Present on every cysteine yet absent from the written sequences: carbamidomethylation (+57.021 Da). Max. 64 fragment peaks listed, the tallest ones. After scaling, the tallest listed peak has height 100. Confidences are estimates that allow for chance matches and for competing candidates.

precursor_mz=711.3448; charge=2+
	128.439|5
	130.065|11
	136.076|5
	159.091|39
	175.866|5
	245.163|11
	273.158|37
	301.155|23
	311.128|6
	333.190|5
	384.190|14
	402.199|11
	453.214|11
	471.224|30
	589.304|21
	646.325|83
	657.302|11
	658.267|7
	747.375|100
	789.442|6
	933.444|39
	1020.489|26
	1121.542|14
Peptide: no peptide assigned
Observed mass: 1420.675 Da

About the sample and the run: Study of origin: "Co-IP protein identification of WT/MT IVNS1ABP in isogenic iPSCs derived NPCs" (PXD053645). This one is from Homo sapiens. The sample: material: iPSC-derived neural progenitor cells; extract: IVNS1ABP antibody co-immunoprecipitation. Digestion of the proteins employed trypsin. For these measurements the instrument was LTQ Orbitrap Elite and fragmentation was done by HCD.